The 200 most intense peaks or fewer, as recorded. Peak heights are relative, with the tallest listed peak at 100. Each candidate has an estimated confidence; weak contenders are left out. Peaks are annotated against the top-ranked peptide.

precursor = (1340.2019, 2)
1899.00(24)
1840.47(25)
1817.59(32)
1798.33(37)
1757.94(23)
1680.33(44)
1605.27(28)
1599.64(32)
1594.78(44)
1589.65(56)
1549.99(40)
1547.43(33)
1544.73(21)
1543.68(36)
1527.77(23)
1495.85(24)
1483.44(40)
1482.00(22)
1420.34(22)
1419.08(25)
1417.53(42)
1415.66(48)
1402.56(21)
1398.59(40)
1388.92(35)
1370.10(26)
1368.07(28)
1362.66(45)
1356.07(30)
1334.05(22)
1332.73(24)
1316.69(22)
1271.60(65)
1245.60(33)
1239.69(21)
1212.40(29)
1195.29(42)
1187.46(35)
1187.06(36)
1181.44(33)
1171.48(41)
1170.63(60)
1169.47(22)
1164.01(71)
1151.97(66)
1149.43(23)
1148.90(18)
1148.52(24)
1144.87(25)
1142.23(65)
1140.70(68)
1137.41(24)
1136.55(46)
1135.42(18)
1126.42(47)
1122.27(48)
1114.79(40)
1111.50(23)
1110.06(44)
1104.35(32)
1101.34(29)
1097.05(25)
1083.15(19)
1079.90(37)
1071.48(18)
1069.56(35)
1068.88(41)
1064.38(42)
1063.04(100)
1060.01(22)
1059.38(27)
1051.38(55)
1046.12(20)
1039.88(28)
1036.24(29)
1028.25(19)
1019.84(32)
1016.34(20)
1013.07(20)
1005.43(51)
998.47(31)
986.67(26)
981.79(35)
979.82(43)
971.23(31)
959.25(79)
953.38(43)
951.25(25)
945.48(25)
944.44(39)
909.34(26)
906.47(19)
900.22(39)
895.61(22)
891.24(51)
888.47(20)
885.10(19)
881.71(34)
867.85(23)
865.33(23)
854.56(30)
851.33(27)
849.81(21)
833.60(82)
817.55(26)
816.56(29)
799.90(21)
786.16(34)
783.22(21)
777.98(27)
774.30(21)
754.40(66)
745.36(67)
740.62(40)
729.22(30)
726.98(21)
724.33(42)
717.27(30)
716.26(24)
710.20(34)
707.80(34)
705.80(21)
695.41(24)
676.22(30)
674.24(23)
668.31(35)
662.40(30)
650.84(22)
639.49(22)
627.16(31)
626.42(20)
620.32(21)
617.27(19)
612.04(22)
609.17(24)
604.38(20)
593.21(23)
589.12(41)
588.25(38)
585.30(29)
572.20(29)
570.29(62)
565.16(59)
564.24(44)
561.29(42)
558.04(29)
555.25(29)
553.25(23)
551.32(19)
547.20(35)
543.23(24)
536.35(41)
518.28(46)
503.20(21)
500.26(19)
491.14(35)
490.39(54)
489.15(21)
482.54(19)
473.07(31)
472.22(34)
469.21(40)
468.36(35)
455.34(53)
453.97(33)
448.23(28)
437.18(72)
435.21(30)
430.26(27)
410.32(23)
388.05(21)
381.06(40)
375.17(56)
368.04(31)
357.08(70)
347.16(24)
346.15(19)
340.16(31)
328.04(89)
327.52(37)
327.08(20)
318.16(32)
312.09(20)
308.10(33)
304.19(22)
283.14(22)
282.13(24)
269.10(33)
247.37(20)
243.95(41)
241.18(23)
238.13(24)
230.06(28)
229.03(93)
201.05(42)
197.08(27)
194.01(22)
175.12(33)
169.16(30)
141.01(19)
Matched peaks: y1 175.12, a2 201.05, b2 229.03, b3 328.04, y3 375.17, y4 489.15, y5 588.25, y12++ 707.80, y8 944.44, y8 isotope 945.48, y9 1059.38, y19++ 1071.48, b11 1136.55, b11 isotope 1137.41, y10-H2O 1169.47, y10 1187.46, y13 1543.68, y13 isotope 1544.73, y15 1757.94
Peptide call: DLVIPNGVNTLENIQDENLVNSLR [90%]
Error: +0.6 ppm
Bond coverage: 13 of 23
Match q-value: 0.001
Measured neutral mass: 2678.389 Da
Order not shown by the fragments: D1-L2, I4-P5, N6-N9, T10-L11, N13-I14, E17-L19, S22-L23

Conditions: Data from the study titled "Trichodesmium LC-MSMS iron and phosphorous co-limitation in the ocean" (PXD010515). The biological material was derived from Trichodesmium erythraeum IMS101. Experimental condition: strain: IMS101. The digesting enzyme was trypsin. Acquisition instrument: Orbitrap Fusion. The fragment scans are low resolution (about ±0.5 m/z).